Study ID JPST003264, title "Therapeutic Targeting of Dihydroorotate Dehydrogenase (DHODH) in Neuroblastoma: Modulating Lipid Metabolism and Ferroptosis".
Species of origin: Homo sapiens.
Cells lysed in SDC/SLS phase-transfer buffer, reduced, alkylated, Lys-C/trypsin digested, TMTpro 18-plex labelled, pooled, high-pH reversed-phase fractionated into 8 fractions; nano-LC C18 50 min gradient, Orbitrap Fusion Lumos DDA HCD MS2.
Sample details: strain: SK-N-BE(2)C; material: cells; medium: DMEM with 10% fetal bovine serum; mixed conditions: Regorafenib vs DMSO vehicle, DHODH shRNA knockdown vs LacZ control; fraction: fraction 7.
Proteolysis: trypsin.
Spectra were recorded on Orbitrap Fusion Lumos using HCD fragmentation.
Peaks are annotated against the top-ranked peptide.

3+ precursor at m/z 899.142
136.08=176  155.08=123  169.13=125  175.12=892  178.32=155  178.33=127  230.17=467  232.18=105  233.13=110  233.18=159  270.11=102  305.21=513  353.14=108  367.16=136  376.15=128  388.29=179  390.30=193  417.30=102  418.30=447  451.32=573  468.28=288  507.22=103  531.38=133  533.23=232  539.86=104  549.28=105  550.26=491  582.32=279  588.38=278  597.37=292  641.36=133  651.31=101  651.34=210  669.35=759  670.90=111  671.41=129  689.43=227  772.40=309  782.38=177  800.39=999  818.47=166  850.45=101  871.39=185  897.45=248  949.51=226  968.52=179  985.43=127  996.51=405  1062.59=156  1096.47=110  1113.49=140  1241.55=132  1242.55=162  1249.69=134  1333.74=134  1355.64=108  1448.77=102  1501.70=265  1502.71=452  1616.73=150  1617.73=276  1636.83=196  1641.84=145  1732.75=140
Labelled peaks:
136.08: Y immonium
175.12: y1
305.21: intact tag
376.15: PYD internal
390.30: a1
418.30: b1
531.38: b2
533.23: y4-NH3
539.86: b4++
550.26: y4
597.37: b5++
651.31: y5
670.90: b6++
671.41: b6++ 13C
871.39: y7
985.43: y8
1096.47: y9-NH3
1113.49: y9
1617.73: y13
1732.75: y14
Peptide: [TMTpro]-LIK[TMTpro]DDFLQ[Deamidated]QNGYTPYDR [70%] / [TMTpro]-LIK[TMTpro]DDFLQQNGYTPYDR via the M+1 peak [20%]
From protein: V-type proton ATPase catalytic subunit A (ATP6V1A, P38606) | Precursor neutral mass: 2694.404 Da